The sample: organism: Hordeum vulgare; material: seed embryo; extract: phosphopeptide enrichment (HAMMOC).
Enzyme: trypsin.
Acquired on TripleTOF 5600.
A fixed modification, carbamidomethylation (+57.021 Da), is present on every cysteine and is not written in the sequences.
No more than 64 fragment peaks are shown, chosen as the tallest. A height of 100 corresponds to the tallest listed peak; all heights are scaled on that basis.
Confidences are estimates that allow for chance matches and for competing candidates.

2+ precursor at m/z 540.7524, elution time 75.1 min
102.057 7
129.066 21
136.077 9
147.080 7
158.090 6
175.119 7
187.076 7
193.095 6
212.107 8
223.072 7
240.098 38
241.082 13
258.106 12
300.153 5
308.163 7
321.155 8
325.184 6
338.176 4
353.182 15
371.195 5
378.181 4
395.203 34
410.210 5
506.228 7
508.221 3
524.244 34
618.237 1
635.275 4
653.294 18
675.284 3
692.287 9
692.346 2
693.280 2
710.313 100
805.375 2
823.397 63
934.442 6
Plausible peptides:
1) EQLGEEGYR | 99%
Theoretical neutral mass: 1079.4884 Da
Precursor mass error: +1.8 ppm
Bonds covered: 7 of 8
Precursor neutral mass: 1079.490 Da
Order not fixed by the main ion series: E1-Q2
Ions assigned:
102.057 7 ?
129.066 21 ?
136.077 9 immonium Y
147.080 7 ?
158.090 6 y1-NH3
175.119 7 y1
187.076 7 ?
193.095 6 ?
212.107 8 ?
223.072 7 ?
240.098 38 b2-H2O
241.082 13 b2-NH3
258.106 12 b2
300.153 5 internal LGE
308.163 7 ?
321.155 8 y2-NH3
325.184 6 ?
338.176 4 y2
353.182 15 b3-H2O
371.195 5 b3
378.181 4 y3-NH3
395.203 34 y3
410.210 5 b4-H2O
506.228 7 y4-H2O
508.221 3 ?
524.244 34 y4
618.237 1 ?
635.275 4 y5-H2O
653.294 18 y5
675.284 3 ?
692.287 9 y6-H2O
692.346 2 ?
693.280 2 y6-NH3
710.313 100 y6
805.375 2 y7-H2O
823.397 63 y7
934.442 6 y8-NH3